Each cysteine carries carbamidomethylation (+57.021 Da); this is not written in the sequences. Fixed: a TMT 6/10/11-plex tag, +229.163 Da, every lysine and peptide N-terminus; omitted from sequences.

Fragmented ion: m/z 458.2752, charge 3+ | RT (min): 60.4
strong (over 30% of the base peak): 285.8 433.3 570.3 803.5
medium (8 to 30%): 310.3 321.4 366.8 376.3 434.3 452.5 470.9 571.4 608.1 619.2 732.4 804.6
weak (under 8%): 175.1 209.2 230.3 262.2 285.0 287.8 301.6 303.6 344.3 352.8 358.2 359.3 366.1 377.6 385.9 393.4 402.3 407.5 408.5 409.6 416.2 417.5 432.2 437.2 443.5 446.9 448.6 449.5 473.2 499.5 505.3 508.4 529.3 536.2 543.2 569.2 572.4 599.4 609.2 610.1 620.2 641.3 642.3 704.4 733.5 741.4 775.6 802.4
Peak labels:
285.8: y3(2+)
310.3: b3(2+)
321.4: y4(2+)
366.8: b4(2+)
376.3: y1
402.3: b5(2+)
433.3: y2
434.3: y2 13C
452.5: prec-18(3+)
470.9: b6(2+)
505.3: b2
508.4: y7(2+)
570.3: y3
571.4: y3 13C
619.2: b3
620.2: b3 13C
641.3: y4
732.4: b4
733.5: b4 13C
803.5: b5
804.6: b5 13C
Candidate: QFNLAHGK
Estimated confidence: 99%
Elemental formula: C57[13C]8H103N15[15N]2O15; Precursor error: +0.7 ppm; Explained intensity: 80%; Backbone bonds with an ion: 7 of 7; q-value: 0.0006; Organism: Paratrimastix pyriformis; Precursor neutral mass: 1371.804 Da

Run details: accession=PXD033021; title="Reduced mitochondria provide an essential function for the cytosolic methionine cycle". The specimen is from Paratrimastix pyriformis. Conditions of this sample: material: cells; tmt channels: differential centrifugation subcellular fractions (LOPIT). Enzyme: trypsin. Which instrument and fragmentation? Orbitrap Fusion and CID. Fragment masses are of low resolution, good to about 0.5 m/z.